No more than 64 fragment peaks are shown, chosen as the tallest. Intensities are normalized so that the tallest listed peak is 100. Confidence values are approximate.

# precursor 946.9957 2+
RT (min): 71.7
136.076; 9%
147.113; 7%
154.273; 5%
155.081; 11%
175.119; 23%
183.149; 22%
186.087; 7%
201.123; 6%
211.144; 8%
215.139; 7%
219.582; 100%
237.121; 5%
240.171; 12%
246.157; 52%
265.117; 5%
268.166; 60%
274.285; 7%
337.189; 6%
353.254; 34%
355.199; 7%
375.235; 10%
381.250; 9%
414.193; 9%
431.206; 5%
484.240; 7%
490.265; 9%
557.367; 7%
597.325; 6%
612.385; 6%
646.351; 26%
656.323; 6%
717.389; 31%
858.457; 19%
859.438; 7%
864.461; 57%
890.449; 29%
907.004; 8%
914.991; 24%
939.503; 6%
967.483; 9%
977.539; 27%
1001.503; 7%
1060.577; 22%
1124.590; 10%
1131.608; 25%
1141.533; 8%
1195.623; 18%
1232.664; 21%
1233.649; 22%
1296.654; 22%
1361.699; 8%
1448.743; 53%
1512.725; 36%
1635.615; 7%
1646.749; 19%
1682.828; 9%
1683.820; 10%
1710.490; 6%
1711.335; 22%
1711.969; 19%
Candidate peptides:
- LPGISETAM[Oxidation]IFAGVDVTR	very strong
Mods: oxidation on M9 | Chemical formula: C83H137N21O27S | Bond coverage: 14 of 17 | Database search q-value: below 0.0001 | Protein: Succinate dehydrogenase [ubiquinone] flavoprotein subunit, mitochondrial (SdhA, Q94523) | Neutral mass: 1891.977 Da | Order not shown by the fragments: S5-E6, G13-V14, V16-T17
Annotated peaks: internal-PG (155.081) | y1 (175.119) | a2 (183.149) | internal-IS (201.123) | b2 (211.144) | a3 (240.171) | b3 (268.166) | a4 (353.254) | internal-PGIS (355.199) | y3 (375.235) | b4 (381.250) | internal-PGISE (484.240) | y4 (490.265) | b6 (597.325) | y6 (646.351) | y7 (717.389) | y17-CH4SO^2 (858.457) | y8 (864.461) | y17^2 (890.449) | parent-CH4SO^2 (914.991) | y9 (977.539) | y10-CH4SO (1060.577) | y10 (1124.590) | y11-CH4SO (1131.608) | y11 (1195.623) | y12-CH4SO (1232.664) | y12 (1296.654) | y13-CH4SO (1361.699) | y14-CH4SO (1448.743) | y14 (1512.725) | y16 (1682.828) | y16 M+1 (1683.820)

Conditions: The origin of the sample is Drosophila melanogaster. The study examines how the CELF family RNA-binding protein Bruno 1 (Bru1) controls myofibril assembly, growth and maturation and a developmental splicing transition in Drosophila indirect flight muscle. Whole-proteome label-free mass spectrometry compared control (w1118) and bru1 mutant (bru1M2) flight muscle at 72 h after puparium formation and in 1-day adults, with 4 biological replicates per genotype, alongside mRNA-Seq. The proteins underwent trypsin digestion. Acquisition: HCD on Q Exactive HF.